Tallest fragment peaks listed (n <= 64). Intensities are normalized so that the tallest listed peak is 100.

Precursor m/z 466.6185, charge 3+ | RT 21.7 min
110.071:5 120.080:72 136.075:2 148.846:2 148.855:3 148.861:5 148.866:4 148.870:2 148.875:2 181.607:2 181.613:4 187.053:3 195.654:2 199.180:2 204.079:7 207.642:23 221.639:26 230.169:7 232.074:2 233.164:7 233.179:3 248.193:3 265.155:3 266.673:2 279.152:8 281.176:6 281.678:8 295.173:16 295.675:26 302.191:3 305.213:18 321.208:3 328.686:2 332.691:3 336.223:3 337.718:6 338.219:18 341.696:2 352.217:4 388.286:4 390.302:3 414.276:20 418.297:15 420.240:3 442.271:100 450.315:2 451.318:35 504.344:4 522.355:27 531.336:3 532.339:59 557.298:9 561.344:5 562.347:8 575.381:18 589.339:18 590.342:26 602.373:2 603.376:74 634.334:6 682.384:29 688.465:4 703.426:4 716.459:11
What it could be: {"[TMTpro]-LNAIC[Carbamidomethyl]AK[TMTpro]": 0.99}
Mods: a TMTpro tag on the N-terminus, carbamidomethylation on C5 and a TMTpro tag on K7 | Calculated mass: 1396.8358 Da | Share of listed intensity explained: 37% | Bonds covered: 6 of 6 | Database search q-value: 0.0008 | Protein match: Zinc finger protein castor homolog 1 (CASZ1, Q86V15) | Protein positions: 31-37 | Species: Homo sapiens
What each peak is: 305.213 cleaved tag; 341.696 y3^2+; 390.302 a1; 418.297 b1; 451.318 y1; 504.344 a2; 522.355 y2; 532.339 b2; 575.381 a3; 603.376 b3; 682.384 y3; 688.465 a4; 716.459 b4

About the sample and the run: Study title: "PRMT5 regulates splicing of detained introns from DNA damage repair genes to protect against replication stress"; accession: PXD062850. Organism: Homo sapiens. The study asks why Merkel cell carcinoma cells are sensitive to PRMT5 inhibition. Cells were treated with a PRMT5 inhibitor for 4, 8 or 12 days and profiled by multiplexed TMT proteomics, alongside CRISPR screening and transcriptome analysis of detained intron splicing. Conditions of this sample: material: Merkel cell carcinoma cells. Digestion was done with trypsin. The spectra come from Orbitrap Eclipse, and fragmentation was by HCD.